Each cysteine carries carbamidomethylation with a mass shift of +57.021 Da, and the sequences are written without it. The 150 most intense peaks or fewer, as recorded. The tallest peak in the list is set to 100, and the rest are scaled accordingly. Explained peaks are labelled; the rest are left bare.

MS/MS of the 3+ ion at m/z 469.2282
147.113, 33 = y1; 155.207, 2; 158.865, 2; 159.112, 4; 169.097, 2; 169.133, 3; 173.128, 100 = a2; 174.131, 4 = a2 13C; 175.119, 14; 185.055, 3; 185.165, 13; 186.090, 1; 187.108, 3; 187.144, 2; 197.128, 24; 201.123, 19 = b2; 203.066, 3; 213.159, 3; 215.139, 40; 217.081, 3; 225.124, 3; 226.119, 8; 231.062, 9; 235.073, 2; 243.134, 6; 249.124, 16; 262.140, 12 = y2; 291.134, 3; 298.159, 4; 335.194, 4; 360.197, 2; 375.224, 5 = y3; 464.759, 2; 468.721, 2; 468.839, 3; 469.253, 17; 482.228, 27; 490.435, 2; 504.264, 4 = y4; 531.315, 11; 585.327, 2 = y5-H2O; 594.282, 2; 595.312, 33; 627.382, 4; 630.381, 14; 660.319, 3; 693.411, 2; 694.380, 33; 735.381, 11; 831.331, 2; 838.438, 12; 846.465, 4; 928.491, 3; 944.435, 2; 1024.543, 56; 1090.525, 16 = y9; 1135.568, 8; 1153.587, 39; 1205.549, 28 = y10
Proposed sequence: SLDDEDKVELDK
P(correct): 99%
Elemental formula: C58H96N14O26
Calculated monoisotopic mass: 1404.6620 Da
Bond coverage: 6 of 11
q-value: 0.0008
Protein match: E3 ubiquitin-protein ligase RBBP6 (rbpl-1, O62235)
Species: Caenorhabditis elegans
Observed mass: 1404.663 Da
Order not shown by the fragments: S1-L2, D4-V8

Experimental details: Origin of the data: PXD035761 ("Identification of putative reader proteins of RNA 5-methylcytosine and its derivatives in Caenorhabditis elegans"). Sample source (organism): Caenorhabditis elegans. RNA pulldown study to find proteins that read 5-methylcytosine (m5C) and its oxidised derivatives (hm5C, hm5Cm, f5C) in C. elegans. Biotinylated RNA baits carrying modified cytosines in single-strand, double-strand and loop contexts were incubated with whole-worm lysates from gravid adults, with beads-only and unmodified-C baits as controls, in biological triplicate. Sample conditions: material: whole worm lysate, RNA bait pulldown; time: gravid adult; medium: NGM plates with E. coli HB101. Proteins were digested with trypsin. Spectra from Q Exactive. Fragments with a clear isotope pattern were recalculated as singly charged ions.